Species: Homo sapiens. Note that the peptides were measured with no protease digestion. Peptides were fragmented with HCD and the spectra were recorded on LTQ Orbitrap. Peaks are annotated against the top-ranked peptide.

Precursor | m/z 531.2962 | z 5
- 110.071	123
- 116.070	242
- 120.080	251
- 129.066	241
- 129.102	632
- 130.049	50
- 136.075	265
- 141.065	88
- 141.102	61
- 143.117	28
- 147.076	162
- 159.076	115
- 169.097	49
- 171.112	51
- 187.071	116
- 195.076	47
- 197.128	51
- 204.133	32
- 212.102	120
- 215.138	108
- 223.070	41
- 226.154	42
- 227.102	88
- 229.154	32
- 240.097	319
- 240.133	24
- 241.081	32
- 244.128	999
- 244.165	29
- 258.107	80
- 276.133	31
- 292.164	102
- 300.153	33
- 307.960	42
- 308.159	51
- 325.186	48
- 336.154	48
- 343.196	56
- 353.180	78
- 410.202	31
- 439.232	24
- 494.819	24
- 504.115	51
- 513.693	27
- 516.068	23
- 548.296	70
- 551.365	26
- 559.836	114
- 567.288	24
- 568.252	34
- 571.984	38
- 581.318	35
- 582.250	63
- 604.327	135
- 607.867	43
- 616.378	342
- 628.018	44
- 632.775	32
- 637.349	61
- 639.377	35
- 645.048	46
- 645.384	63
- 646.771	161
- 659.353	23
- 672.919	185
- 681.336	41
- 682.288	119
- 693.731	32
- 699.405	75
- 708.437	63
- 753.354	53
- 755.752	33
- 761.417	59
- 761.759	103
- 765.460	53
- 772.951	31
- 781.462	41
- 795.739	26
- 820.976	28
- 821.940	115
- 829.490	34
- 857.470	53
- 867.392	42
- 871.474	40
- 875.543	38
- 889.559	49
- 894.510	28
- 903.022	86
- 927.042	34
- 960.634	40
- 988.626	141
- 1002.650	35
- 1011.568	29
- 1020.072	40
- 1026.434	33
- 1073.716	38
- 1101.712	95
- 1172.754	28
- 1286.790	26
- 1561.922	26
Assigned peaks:
147.076,y1
244.128,y2
343.196,y3
559.836,y9(2+)
616.378,y10(2+)
672.919,y11(2+)
708.437,y12(2+)
765.460,y13(2+)
829.490,y14(2+)
903.022,y15(2+)
645.048,y16(3+)
699.405,y17(3+)
761.417,y19(3+)
258.107,b2
129.066,y1-H2O
130.049,y1-NH3
227.102,y2-NH3
325.186,y3-H2O
607.867,y10-NH3(2+)
820.976,y14-NH3(2+)
894.510,y15-NH3(2+)
240.097,b2-H2O
241.081,b2-NH3
353.180,b3-H2O
410.202,b4-H2O
143.117,int. LG-CO
159.076,int. GE-CO
171.112,int. LG
187.071,int. GE
197.128,int. VP
276.133,int. FQ
292.164,int. YK
300.153,int. LGE
439.232,int. YKF
567.288,int. YKFQ
120.080,imm F
136.075,imm Y
645.384,y16(3+) M+1
761.759,y19(3+) M+1
Hits: {"EQLGEYKFQNALLVRYTKKVPQ": "99%"}
Chemical formula: C122H194N32O34 | Calculated monoisotopic mass: 2651.4435 Da | Mass error: +0.4 ppm | Intensity explained: 54% | Bonds covered: 14 of 21 | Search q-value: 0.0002 | Protein: Albumin (ALB, P02768) | Taxon: Homo sapiens | Neutral mass: 2651.445 Da